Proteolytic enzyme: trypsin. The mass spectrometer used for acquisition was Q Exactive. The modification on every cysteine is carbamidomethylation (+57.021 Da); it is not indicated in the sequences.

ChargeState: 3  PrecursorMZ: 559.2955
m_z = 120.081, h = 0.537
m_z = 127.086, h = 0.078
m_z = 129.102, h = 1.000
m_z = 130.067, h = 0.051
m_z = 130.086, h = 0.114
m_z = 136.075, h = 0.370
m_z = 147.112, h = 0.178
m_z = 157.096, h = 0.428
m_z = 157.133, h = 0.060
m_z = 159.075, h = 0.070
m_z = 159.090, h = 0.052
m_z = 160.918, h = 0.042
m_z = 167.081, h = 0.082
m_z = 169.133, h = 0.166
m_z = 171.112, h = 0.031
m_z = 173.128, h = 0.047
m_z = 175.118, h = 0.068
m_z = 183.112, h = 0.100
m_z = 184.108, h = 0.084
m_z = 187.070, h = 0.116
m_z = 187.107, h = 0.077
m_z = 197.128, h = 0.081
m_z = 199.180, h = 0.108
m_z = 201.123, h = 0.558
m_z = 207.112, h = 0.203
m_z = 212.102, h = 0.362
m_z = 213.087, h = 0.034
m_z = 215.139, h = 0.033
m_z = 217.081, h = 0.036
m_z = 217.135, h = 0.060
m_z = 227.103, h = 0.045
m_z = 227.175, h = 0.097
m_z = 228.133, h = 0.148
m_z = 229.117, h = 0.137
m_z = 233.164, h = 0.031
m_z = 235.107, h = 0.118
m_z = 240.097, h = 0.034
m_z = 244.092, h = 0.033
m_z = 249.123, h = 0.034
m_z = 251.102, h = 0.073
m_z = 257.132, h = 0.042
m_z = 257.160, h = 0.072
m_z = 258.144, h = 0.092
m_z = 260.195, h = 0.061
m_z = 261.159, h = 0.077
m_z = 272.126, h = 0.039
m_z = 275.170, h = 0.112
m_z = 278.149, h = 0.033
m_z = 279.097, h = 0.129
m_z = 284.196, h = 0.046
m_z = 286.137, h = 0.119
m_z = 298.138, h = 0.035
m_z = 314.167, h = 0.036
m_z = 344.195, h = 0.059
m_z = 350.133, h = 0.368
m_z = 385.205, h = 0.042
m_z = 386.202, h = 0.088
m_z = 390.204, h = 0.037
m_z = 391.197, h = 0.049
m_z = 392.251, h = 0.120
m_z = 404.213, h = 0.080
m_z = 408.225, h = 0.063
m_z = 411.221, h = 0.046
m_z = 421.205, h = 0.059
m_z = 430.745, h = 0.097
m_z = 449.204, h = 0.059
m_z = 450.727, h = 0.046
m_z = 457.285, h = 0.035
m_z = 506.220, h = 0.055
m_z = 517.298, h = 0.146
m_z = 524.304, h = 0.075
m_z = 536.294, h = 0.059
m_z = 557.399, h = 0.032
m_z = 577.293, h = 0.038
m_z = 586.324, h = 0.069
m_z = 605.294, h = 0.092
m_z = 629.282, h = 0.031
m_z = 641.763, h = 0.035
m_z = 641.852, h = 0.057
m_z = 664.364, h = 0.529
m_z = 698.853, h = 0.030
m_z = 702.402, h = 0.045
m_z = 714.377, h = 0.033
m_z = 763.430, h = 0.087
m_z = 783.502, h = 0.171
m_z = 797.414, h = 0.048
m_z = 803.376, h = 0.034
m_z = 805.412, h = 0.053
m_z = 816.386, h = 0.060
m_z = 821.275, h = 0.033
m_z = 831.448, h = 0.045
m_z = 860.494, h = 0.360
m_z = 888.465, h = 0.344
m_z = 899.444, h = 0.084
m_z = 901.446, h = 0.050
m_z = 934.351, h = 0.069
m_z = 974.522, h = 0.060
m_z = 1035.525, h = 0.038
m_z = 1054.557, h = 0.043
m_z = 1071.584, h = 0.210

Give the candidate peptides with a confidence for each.
GVAYDVPNPVFLEQK
Reliability: secure

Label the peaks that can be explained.
imm F = 120.081 | a2 = 129.102 | y1-NH3 = 130.086 | imm Y = 136.075 | y1 = 147.112 | b2 = 157.096 | internal VP-CO = 169.133 | internal VA = 171.112 | internal PN-CO = 184.108 | internal VP = 197.128 | internal AY-CO = 207.112 | internal PN = 212.102 | b3 = 228.133 | internal FL-CO = 233.164 | internal AY = 235.107 | internal YD-CO = 251.102 | y2-H2O = 257.160 | y2-NH3 = 258.144 | internal FL = 261.159 | y2 = 275.170 | internal YD = 279.097 | internal PVF = 344.195 | internal AYD = 350.133 | y3-H2O = 386.202 | internal FLE = 390.204 | b4 = 391.197 | y3 = 404.213 | internal VPNP = 408.225 | y7²⁺ = 430.745 | internal VAYD = 449.204 | b5 = 506.220 | y4 = 517.298 | y9²⁺ = 536.294 | a6 = 577.293 | internal PVFLE = 586.324 | b6 = 605.294 | y5 = 664.364 | internal PVFLEQ = 714.377 | y6 = 763.430 | b8 = 816.386 | y7 = 860.494 | y8 = 974.522 | y9-NH3 = 1054.557 | y9 = 1071.584